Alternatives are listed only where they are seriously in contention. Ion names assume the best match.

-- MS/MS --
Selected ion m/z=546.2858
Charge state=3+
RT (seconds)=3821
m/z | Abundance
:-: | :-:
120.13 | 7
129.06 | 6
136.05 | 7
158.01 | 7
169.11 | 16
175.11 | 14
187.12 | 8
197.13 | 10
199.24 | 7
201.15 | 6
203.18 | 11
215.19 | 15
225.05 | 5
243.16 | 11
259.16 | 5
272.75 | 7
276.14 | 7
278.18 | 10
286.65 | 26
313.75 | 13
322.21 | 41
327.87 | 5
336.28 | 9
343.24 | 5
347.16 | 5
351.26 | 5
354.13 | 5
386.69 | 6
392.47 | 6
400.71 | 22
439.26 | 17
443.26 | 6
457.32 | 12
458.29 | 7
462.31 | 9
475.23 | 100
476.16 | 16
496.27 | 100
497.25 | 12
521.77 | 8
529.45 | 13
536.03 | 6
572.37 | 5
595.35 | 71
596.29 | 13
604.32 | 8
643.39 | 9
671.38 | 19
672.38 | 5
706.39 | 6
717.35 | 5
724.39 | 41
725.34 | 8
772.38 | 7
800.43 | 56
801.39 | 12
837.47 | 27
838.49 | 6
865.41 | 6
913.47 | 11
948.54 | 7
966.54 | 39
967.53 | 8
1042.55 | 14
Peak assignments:
175.11,y1
276.14,y2
439.26,y3
496.27,y4
595.35,y5
724.39,y6
837.47,y7
966.54,y8
475.23,b4
572.37,b5
286.65,b5++
671.38,b6
336.28,b6++
800.43,b7
400.71,b7++
913.47,b8
1042.55,b9
521.77,b9++
158.01,y1-NH3
259.16,y2-NH3
706.39,y6-H2O
948.54,y8-H2O
197.13,b2-NH3
343.24,b3-H2O
643.39,a6
457.32,b8++ or b4-H2O
120.13,imm F
136.05,imm Y
476.16,b4 iso1
497.25,y4 iso1
596.29,y5 iso1
725.34,y6 iso1
801.39,b7 iso1
838.49,y7 iso1
967.53,y8 iso1
Suggested sequence: GRFNPVELEVGYTR
Probability correct: 0.99
Runners-up: none close
Calculated mass: 1635.8369 Da | Precursor error: -0.8 ppm | Intensity explained: 74% | Backbone bonds with an ion: 10 of 13 | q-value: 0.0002 | Protein: TonB-dependent receptor (N4G62_12820, A0ABU5LSJ4) | Order not shown by the fragments: G1-N4

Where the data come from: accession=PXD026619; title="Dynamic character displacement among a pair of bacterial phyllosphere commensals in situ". The study's record names Rhizobium sp. Leaf68 and Sphingomonas sp. Leaf257. Two leaf commensal bacteria, Sphingomonas Leaf257 and Rhizobium Leaf68, were recovered from Arabidopsis phyllosphere after mono- or co-colonization and their proteomes compared. Growth on agar served as a reference to in planta conditions. The aim was to test whether co-occurrence shifts proteome allocation. The sample was digested using trypsin. These are HCD spectra acquired on Orbitrap Fusion. Low-resolution MS/MS; allow 0.5 m/z on fragment masses.